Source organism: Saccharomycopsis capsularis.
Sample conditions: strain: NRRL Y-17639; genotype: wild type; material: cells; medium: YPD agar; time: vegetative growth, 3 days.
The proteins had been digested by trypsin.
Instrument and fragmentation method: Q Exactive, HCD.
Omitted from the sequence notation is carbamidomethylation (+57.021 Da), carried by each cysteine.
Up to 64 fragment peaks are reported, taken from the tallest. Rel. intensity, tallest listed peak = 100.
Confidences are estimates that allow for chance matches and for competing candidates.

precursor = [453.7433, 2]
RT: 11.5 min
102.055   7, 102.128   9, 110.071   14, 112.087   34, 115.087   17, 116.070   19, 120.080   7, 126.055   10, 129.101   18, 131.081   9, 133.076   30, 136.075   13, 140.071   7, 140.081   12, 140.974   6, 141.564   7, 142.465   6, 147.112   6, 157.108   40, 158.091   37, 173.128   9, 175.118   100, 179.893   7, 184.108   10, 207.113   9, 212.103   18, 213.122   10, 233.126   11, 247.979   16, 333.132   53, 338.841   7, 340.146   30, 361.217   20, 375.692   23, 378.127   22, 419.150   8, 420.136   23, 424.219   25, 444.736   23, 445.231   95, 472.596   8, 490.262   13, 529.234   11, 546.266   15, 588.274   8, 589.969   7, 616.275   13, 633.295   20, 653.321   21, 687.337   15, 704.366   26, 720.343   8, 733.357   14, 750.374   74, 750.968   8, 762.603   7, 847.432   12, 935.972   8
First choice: RPYESVR
Assignment confidence: firm
PTMs: none
Calculated monoisotopic mass: 905.4719 Da
Precursor mass error: +0.1 ppm
Share of listed intensity explained: 51%
Bonds covered: 6 of 6
Neutral mass: 905.472 Da
Order not shown by the fragments: none
Fragment annotation: y1 (175.118) | precursor-NH3^2 (445.231) | y6 (750.374) | y1-H2O (157.108) | y1-NH3 (158.091) | Imm-R-NH3 (112.087) | precursor-H2O^2 (444.736) | y6^2 (375.692) | y5 (653.321) | y3 (361.217) | b5 (633.295) | b4 (546.266) | y6-NH3 (733.357) | y4 (490.262) | b5-NH3 (616.275) | Imm-Y (136.075) | b4-NH3 (529.234) | Imm-E (102.055)